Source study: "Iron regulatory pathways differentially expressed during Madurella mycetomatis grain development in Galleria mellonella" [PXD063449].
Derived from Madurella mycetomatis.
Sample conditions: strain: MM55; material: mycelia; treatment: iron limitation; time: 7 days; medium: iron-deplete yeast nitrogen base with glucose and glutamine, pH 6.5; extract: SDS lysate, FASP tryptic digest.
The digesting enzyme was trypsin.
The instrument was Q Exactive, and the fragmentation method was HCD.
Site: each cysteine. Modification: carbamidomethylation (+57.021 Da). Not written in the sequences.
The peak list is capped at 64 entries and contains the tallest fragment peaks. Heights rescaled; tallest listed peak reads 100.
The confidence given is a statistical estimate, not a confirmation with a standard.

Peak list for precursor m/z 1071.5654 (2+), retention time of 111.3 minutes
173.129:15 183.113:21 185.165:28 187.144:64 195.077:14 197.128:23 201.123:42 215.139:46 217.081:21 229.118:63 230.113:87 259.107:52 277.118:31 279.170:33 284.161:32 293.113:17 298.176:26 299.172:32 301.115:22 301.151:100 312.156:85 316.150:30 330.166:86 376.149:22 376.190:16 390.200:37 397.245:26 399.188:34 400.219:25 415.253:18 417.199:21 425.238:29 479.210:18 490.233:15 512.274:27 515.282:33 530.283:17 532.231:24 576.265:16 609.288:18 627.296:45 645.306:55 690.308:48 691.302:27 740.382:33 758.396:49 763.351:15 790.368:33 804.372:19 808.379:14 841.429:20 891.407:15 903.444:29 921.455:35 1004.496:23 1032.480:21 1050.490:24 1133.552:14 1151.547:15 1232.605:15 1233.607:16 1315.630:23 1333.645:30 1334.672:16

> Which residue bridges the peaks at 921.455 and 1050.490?
Taking the difference yields 129.035, in agreement with glutamate (E), residue mass 129.043.

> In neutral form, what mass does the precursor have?
Take the m/z, subtract 1.00728, multiply what remains by 2, and you get 2141.116 Da.

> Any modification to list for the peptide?
No, there is none to report.

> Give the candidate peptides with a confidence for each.
LDTLSDLYETVTITQAVIF
Match confidence: near certain, 99%

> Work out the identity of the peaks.
301.151: internal TQA | 330.166: b3 | 312.156: b3-H2O | 229.118: b2 | 645.306: b6 | 758.396: b7 | 627.296: b6-H2O | 201.123: a2 | 921.455: b8 | 279.170: y2 | 740.382: b7-H2O | 299.172: internal QAV | 1333.645: b12-H2O | 316.150: internal LSD | 425.238: b4-H2O | 903.444: b8-H2O | 512.274: b5-H2O | 400.219: internal TQAV | 1050.490: b9 | 417.199: internal DTLS | 1032.480: b9-H2O | 415.253: internal TVTI | 479.210: internal SDLY | 530.283: b5 | 1233.607: b11-H2O 13C | 1151.547: b10 | 1232.605: b11-H2O

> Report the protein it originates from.
ATP-dependent RNA helicase eIF4A (MMYC01_208751, A0A175VR56), residues 251 to 269.